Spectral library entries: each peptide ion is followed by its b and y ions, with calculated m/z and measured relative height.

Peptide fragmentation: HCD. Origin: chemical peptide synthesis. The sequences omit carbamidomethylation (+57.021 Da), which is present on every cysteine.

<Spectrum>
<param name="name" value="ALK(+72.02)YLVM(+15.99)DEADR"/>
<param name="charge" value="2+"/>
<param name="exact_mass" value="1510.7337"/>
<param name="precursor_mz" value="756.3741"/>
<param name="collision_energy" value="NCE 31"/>
<mz_array>175.119 185.128 290.146 361.183 385.245 490.226 548.308 576.286 605.253 664.314 720.856 752.288 760.460 851.356 964.440 1127.504 1327.620</mz_array>
<intensity_array>93 13 2 13 100 14 16 4 18 10 17 47 4 45 53 79 17</intensity_array>
<ann>"y(1)" "b(2)" "y(2)" "y(3)" "b(3)" "y(4)" "b(4)" "b(9)(2+)" "y(5)" "y(10)(2+)" "y(11)(2+)" "y(6)" "b(6)" "y(7)" "y(8)" "y(9)" "y(10)"</ann>
</Spectrum>

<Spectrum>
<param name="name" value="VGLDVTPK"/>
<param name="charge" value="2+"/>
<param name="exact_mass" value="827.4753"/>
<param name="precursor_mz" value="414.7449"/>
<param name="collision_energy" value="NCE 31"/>
<mz_array>147.113 157.097 244.166 270.181 336.700 345.213 385.208 444.282 559.309 585.324 672.393 729.414</mz_array>
<intensity_array>48 41 85 3 3 16 4 25 32 2 27 100</intensity_array>
<ann>"y(1)" "b(2)" "y(2)" "b(3)" "y(6)(2+)" "y(3)" "b(4)" "y(4)" "y(5)" "b(6)" "y(6)" "y(7)"</ann>
</Spectrum>

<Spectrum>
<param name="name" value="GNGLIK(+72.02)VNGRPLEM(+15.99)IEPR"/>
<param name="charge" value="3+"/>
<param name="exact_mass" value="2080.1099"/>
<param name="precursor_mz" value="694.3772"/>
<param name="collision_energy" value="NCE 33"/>
<mz_array>172.072 175.119 229.093 272.172 342.177 401.214 455.261 500.760 514.298 578.811 607.322 661.334 664.343 713.877 790.376 813.935 870.477 927.019 955.530 1000.513 1081.611</mz_array>
<intensity_array>28 14 47 83 15 3 3 2 17 2 13 3 49 73 2 100 80 7 12 13 3</intensity_array>
<ann>"b(2)" "y(1)" "b(3)" "y(2)" "b(4)" "y(3)" "b(5)" "y(8)(2+)" "y(4)" "y(9)(2+)" "y(10)(2+)" "y(5)" "y(11)(2+)" "y(12)(2+)" "y(6)" "y(13)(2+)" "y(14)(2+)" "y(15)(2+)" "y(16)(2+)" "y(8)" "b(10)"</ann>
</Spectrum>

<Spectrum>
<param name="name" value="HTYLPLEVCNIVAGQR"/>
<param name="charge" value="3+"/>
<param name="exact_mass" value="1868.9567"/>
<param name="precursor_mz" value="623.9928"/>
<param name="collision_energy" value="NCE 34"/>
<mz_array>175.119 239.114 303.178 306.661 360.199 363.203 402.177 427.724 431.236 459.235 477.258 515.261 530.305 612.314 643.389 670.837 720.371 725.398 757.432 854.441 917.462 953.509 1016.531 1113.540 1145.573 1227.583 1340.667</mz_array>
<intensity_array>23 13 2 14 24 3 9 8 52 2 3 64 100 5 22 2 2 25 43 50 41 18 12 4 4 11 1</intensity_array>
<ann>"y(1)" "b(2)" "y(2)" "b(5)(2+)" "y(3)" "b(6)(2+)" "b(3)" "b(7)(2+)" "y(4)" "y(8)(2+)" "b(8)(2+)" "b(4)" "y(5)" "b(5)" "y(6)" "b(11)(2+)" "b(12)(2+)" "b(6)" "y(7)" "b(7)" "y(8)" "b(8)" "y(9)" "b(9)" "y(10)" "b(10)" "b(11)"</ann>
</Spectrum>

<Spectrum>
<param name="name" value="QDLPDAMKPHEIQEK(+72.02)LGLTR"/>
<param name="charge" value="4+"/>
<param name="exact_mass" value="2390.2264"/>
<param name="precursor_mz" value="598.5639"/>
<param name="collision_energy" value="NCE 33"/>
<mz_array>175.119 195.129 223.640 244.093 276.167 280.182 357.177 377.224 380.240 389.251 446.272 459.227 559.356 631.795 640.294 679.026 688.337 698.383 746.910 752.367 759.472 771.334 810.957 816.888 876.477 888.515 899.429 911.996 916.946 969.509 1016.573 1018.036 1129.658 1258.700 1375.667 1492.812 1632.769</mz_array>
<intensity_array>11 1 1 16 9 1 13 1 2 8 100 1 66 1 2 6 3 2 4 4 13 1 2 21 1 14 1 2 1 3 8 4 3 2 1 2 3</intensity_array>
<ann>"y(1)" "y(3)(2+)" "y(4)(2+)" "b(2)" "y(2)" "y(5)(2+)" "b(3)" "y(9)(3+)" "y(6)(2+)" "y(3)" "y(4)" "b(12)(3+)" "y(5)" "b(11)(2+)" "b(6)" "y(17)(3+)" "b(12)(2+)" "y(11)(2+)" "y(12)(2+)" "b(13)(2+)" "y(6)" "b(7)" "y(13)(2+)" "b(14)(2+)" "y(14)(2+)" "y(7)" "b(8)" "y(15)(2+)" "b(15)(2+)" "y(16)(2+)" "y(8)" "y(17)(2+)" "y(9)" "y(10)" "b(12)" "y(12)" "b(14)"</ann>
</Spectrum>

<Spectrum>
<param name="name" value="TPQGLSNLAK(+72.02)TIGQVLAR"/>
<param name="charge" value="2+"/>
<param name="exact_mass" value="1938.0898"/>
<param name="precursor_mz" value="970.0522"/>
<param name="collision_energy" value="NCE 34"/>
<mz_array>175.119 199.108 246.156 327.166 359.240 384.188 458.309 497.272 584.304 586.367 643.389 698.347 756.473 811.431 857.520 882.468 919.528 1057.636 1128.674 1241.758 1355.801 1442.833 1555.917 1612.938 1740.997</mz_array>
<intensity_array>54 15 13 10 16 30 10 13 5 4 49 7 22 9 56 5 7 58 100 37 31 85 13 39 16</intensity_array>
<ann>"y(1)" "b(2)" "y(2)" "b(3)" "y(3)" "b(4)" "y(4)" "b(5)" "b(6)" "y(5)" "y(6)" "b(7)" "y(7)" "b(8)" "y(8)" "b(9)" "y(17)(2+)" "y(9)" "y(10)" "y(11)" "y(12)" "y(13)" "y(14)" "y(15)" "y(16)"</ann>
</Spectrum>

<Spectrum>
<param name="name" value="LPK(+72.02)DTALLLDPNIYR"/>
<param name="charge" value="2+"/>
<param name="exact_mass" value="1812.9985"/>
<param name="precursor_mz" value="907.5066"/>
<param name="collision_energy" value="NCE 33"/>
<mz_array>175.119 211.144 338.182 411.260 526.287 565.309 662.362 698.372 777.389 811.456 850.965 890.473 924.540 1003.557 1116.641 1152.651 1187.678 1288.726 1403.753 1603.869 1700.922</mz_array>
<intensity_array>17 10 4 13 7 2 100 14 13 6 5 18 4 24 17 2 12 9 16 7 6</intensity_array>
<ann>"y(1)" "b(2)" "y(2)" "b(3)" "b(4)" "y(4)" "y(5)" "b(6)" "y(6)" "b(7)" "y(14)(2+)" "y(7)" "b(8)" "y(8)" "y(9)" "b(10)" "y(10)" "y(11)" "y(12)" "y(13)" "y(14)"</ann>
</Spectrum>

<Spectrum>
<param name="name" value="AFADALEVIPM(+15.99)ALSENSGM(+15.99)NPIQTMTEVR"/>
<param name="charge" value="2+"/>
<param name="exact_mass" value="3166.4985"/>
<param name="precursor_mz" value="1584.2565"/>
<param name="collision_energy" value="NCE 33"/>
<mz_array>175.119 274.187 403.230 405.177 476.214 504.278 589.298 635.318 718.341 736.366 817.409 864.424 930.493 1074.561 1119.514 1188.604 1688.820</mz_array>
<intensity_array>100 48 25 46 58 32 56 41 76 64 85 69 30 72 31 37 78</intensity_array>
<ann>"y(1)" "y(2)" "y(3)" "b(4)" "b(5)" "y(4)" "b(6)" "y(5)" "b(7)" "y(6)" "b(8)" "y(7)" "b(9)" "y(9)" "y(20)(2+)" "y(10)" "b(16)"</ann>
</Spectrum>

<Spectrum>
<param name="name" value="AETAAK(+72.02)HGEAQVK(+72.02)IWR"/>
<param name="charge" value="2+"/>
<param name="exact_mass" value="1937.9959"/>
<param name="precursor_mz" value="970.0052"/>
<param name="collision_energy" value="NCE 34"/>
<mz_array>175.119 201.087 302.135 361.198 373.172 444.209 474.282 644.325 648.346 674.398 748.404 773.467 781.384 783.923 819.442 838.405 869.965 901.525 967.448 972.562 1101.605 1158.627 1166.544 1265.612 1295.686 1465.728 1495.802 1566.839</mz_array>
<intensity_array>20 9 14 12 9 14 12 9 26 11 8 9 11 6 6 3 4 10 7 23 13 100 3 5 86 5 16 12</intensity_array>
<ann>"y(1)" "b(2)" "b(3)" "y(2)" "b(4)" "b(5)" "y(3)" "b(6)" "y(10)(2+)" "y(4)" "y(11)(2+)" "y(5)" "b(7)" "y(12)(2+)" "y(13)(2+)" "b(8)" "y(14)(2+)" "y(6)" "b(9)" "y(7)" "y(8)" "y(9)" "b(11)" "b(12)" "y(10)" "b(13)" "y(11)" "y(12)"</ann>
</Spectrum>

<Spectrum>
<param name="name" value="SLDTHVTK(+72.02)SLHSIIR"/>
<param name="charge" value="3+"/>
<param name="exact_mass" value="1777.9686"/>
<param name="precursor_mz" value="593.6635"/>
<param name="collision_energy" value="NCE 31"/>
<mz_array>175.119 201.123 288.203 313.193 316.150 327.166 369.735 377.690 401.287 413.251 417.198 477.748 488.319 513.309 554.257 563.833 577.806 613.367 625.378 646.336 653.325 681.896 689.852 732.420 738.462 746.394 754.373 789.934 802.936 825.494 954.489 1025.610 1041.521 1126.658 1154.605 1225.726 1291.664</mz_array>
<intensity_array>66 72 15 52 36 4 15 2 13 10 8 8 100 22 28 57 2 67 95 8 18 54 6 44 9 2 11 83 3 49 3 16 16 38 1 7 1</intensity_array>
<ann>"y(1)" "b(2)" "y(2)" "y(5)(2+)" "b(3)" "b(6)(2+)" "y(6)(2+)" "b(7)(2+)" "y(3)" "y(7)(2+)" "b(4)" "b(8)(2+)" "y(4)" "y(8)(2+)" "b(5)" "y(9)(2+)" "b(10)(2+)" "y(10)(2+)" "y(5)" "b(11)(2+)" "b(6)" "y(11)(2+)" "b(12)(2+)" "y(12)(2+)" "y(6)" "b(13)(2+)" "b(7)" "y(13)(2+)" "b(14)(2+)" "y(7)" "b(8)" "y(8)" "b(9)" "y(9)" "b(10)" "y(10)" "b(11)"</ann>
</Spectrum>